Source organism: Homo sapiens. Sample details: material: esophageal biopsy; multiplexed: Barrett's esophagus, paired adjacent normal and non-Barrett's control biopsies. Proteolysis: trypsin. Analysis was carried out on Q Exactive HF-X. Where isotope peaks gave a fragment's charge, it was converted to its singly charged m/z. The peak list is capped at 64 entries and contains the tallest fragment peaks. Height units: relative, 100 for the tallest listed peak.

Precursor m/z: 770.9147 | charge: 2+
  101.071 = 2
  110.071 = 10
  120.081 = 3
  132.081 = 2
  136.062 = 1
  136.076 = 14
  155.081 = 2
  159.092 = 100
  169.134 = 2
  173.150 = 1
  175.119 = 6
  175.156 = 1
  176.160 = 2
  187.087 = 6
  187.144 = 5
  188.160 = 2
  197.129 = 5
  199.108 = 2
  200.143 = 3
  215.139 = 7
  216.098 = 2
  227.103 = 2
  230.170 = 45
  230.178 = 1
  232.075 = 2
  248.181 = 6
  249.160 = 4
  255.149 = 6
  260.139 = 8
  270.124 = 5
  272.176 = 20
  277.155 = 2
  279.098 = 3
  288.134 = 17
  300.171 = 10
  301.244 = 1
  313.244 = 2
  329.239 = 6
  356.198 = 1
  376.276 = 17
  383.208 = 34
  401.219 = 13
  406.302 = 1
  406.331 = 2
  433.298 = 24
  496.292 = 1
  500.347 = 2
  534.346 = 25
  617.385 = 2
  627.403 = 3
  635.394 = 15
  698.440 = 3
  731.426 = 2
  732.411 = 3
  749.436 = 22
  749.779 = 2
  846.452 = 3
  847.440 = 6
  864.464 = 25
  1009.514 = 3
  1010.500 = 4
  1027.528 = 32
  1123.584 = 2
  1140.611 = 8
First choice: ITWLYDNTTGK(tmt) - firm, 99%
Modifications: a TMT 6/10/11-plex tag on K11
Monoisotopic mass: 1539.8136 Da
Precursor mass error: +0.8 ppm
Intensity explained: 85%
Cleavages seen: 9 of 10
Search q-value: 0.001
Source protein: Protein-glutamine gamma-glutamyltransferase E (TGM3, Q08188)
Neutral mass: 1539.815 Da
Ions assigned:
136.08	Imm-Y
159.09	Imm-W
187.14	a2
197.13	b2-H2O
215.14	b2
216.10	internal-NT
230.17	whole tag
249.16	internal-LY-CO
260.14	internal-TW-CO
270.12	internal-TW-H2O
272.18	internal-WL-CO
277.16	internal-LY
279.10	internal-YD
288.13	internal-TW
300.17	internal-WL
376.28	y1
383.21	b3-H2O
401.22	b3
433.30	y2
496.29	b4-H2O
534.35	y3
617.39	y4-H2O
635.39	y4
731.43	y5-H2O
732.41	y5-NH3
749.44	y5
846.45	y6-H2O
847.44	y6-NH3
864.46	y6
1009.51	y7-H2O
1010.50	y7-NH3
1027.53	y7
1123.58	y8-NH3
1140.61	y8